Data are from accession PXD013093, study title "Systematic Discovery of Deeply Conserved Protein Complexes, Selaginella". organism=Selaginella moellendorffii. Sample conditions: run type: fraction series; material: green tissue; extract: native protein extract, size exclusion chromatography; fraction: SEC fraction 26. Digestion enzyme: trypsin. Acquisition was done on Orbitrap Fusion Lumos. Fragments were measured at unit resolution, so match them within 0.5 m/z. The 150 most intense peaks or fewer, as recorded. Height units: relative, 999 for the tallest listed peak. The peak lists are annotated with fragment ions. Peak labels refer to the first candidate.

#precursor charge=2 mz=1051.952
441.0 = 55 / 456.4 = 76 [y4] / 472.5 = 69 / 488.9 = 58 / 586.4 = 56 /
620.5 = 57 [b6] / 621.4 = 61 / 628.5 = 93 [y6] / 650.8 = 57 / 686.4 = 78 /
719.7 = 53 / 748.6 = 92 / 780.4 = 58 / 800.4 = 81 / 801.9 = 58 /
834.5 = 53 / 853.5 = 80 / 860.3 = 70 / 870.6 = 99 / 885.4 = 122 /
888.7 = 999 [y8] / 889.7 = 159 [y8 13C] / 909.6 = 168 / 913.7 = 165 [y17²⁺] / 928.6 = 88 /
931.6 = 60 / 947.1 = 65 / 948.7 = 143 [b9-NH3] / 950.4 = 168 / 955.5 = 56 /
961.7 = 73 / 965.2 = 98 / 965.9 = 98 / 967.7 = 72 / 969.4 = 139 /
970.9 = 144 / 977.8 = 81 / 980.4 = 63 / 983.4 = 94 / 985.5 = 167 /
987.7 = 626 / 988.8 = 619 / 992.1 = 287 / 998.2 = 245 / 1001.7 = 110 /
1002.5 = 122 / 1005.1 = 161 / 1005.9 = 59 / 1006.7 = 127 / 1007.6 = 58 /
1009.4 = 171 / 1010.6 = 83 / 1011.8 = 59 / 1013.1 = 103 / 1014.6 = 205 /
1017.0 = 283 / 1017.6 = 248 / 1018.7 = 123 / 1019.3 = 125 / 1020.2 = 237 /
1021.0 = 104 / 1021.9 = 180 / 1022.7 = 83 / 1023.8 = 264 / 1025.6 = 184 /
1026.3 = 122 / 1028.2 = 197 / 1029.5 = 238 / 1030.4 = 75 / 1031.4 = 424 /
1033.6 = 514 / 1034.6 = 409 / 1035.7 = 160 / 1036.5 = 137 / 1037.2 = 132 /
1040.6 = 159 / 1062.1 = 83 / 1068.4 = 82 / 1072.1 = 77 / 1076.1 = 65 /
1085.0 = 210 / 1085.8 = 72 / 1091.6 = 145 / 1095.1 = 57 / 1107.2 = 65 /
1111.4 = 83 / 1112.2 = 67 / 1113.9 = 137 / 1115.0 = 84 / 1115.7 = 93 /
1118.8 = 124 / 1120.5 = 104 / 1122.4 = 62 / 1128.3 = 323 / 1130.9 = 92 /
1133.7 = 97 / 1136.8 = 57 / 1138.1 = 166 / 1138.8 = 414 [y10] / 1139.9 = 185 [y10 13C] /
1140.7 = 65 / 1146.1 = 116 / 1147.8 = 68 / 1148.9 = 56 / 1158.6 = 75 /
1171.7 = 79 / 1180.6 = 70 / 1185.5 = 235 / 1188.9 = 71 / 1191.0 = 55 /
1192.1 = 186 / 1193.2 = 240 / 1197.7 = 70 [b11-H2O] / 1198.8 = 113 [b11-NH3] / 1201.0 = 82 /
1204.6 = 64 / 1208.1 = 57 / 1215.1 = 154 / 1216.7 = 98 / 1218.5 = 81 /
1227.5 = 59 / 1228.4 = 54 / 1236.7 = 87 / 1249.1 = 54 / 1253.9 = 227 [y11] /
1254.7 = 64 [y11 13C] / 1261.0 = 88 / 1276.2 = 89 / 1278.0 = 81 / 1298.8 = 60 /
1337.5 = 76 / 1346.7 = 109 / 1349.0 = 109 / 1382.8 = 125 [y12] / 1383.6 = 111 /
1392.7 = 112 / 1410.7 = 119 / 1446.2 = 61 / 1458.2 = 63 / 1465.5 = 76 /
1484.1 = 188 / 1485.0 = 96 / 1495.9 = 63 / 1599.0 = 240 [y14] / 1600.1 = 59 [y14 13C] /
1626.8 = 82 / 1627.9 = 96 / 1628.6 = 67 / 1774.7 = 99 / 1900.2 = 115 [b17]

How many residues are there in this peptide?
Peptide length = 19 residues.

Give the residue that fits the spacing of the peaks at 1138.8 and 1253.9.
The gap comes to 115.1. The residue that fits is aspartate (D), residue mass 115.0.

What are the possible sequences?
YNGGLDTEDSYPYTAHDGK (confidence 0.99)

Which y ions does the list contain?
y4, y6, y8, y10, y11, y12, y14 and y17.

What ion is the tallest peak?
The ion y8 accounts for m/z 888.7: the last 8 residues (PYTAHDGK), charge 1+.

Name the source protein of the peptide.
Uncharacterized protein (SELMODRAFT_439207, D8R184), residues 210 to 228.